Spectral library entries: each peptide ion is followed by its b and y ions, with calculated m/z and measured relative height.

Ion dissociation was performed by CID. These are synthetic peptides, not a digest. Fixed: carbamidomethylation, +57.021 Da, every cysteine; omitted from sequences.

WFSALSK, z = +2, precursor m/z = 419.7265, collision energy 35
- pk 147.11 1 y1+
- pk 234.14 4 y2+
- pk 334.15 38 b2+
- pk 347.23 1 y3+
- pk 492.22 1 b4+
- pk 505.30 100 y5+
- pk 605.31 2 b5+
- pk 652.37 25 y6+
- pk 692.34 2 b6+

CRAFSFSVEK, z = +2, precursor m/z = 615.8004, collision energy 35
- pk 276.16 23 y2+
- pk 305.17 1 y5++
- pk 311.64 3 b5++
- pk 317.14 8 b2+
- pk 348.68 1 y6++
- pk 375.22 14 y3+
- pk 385.18 7 b6++
- pk 388.18 4 b3+
- pk 422.22 2 y7++
- pk 428.69 9 b7++
- pk 457.73 4 y8++
- pk 462.26 18 y4+
- pk 478.23 6 b8++
- pk 535.24 15 b4+
- pk 542.75 16 b9++
- pk 609.32 13 y5+
- pk 622.28 5 b5+
- pk 696.36 9 y6+
- pk 769.35 26 b6+
- pk 843.42 7 y7+
- pk 856.38 35 b7+
- pk 914.46 16 y8+
- pk 955.45 100 b8+
- pk 1084.49 97 b9+

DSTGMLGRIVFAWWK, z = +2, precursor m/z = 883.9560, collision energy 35
- pk 304.11 1 b3+
- pk 333.19 16 y2+
- pk 361.14 1 b4+
- pk 466.24 2 b9++
- pk 475.27 3 y7++
- pk 492.18 3 b5+
- pk 519.27 15 y3+
- pk 553.32 8 y8++
- pk 589.31 4 b11++
- pk 590.31 15 y4+
- pk 605.26 5 b6+
- pk 638.37 28 y10++
- pk 662.28 6 b7+
- pk 703.89 2 y11++
- pk 717.86 12 b13++
- pk 732.40 18 y12++
- pk 737.38 29 y5+
- pk 818.38 21 b8+
- pk 826.44 100 y14++
- pk 836.45 22 y6+
- pk 931.47 9 b9+
- pk 949.53 4 y7+
- pk 1030.54 26 b10+
- pk 1105.63 4 y8+
- pk 1162.65 2 y9+
- pk 1177.60 20 b11+
- pk 1248.64 36 b12+
- pk 1275.74 5 y10+
- pk 1406.78 3 y11+
- pk 1434.72 42 b13+
- pk 1463.80 1 y12+
- pk 1564.85 1 y13+
- pk 1620.80 15 b14+

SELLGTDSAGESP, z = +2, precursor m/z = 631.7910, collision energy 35
- pk 203.10 25 y2+
- pk 217.08 10 b2+
- pk 330.17 32 b3+
- pk 332.15 1 y3+
- pk 389.17 7 y4+
- pk 443.25 45 b4+
- pk 460.20 7 y5+
- pk 500.27 20 b5+
- pk 547.24 33 y6+
- pk 601.32 62 b6+
- pk 662.26 61 y7+
- pk 716.35 25 b7+
- pk 763.31 21 y8+
- pk 803.38 7 b8+
- pk 820.33 87 y9+
- pk 874.42 24 b9+
- pk 931.44 3 b10+
- pk 933.42 35 y10+
- pk 1046.50 1 y11+
- pk 1060.48 100 b11+
- pk 1147.51 71 b12+
- pk 1175.54 1 y12+

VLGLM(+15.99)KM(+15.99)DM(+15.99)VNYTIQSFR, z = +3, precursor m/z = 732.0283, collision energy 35
- pk 213.16 3 b2+
- pk 269.14 1 y4++
- pk 270.18 6 b3+
- pk 322.19 7 y2+
- pk 325.68 2 y5++
- pk 376.21 3 y6++
- pk 383.27 4 b4+
- pk 403.22 2 b7++
- pk 409.22 31 y3+
- pk 457.74 4 y7++
- pk 460.73 3 b8++
- pk 514.76 12 y8++
- pk 530.30 14 b5+
- pk 534.25 25 b9++
- pk 537.28 58 y4+
- pk 564.30 6 y9++
- pk 583.78 41 b10++
- pk 637.81 13 y10++
- pk 640.81 59 b11++
- pk 650.36 51 y5+
- pk 658.40 9 b6+
- pk 695.33 16 y11++
- pk 722.34 98 b12++
- pk 751.41 100 y6+
- pk 768.84 1 y12++
- pk 772.86 32 b13++
- pk 805.43 14 b7+
- pk 829.40 19 b14++
- pk 893.43 27 b15++
- pk 914.47 62 y7+
- pk 920.46 7 b8+
- pk 936.95 12 b16++
- pk 962.95 5 y15++
- pk 1010.48 10 b17++
- pk 1028.52 58 y8+
- pk 1067.49 8 b9+
- pk 1127.58 7 y9+
- pk 1166.56 9 b10+
- pk 1280.60 4 b11+
- pk 1443.67 1 b12+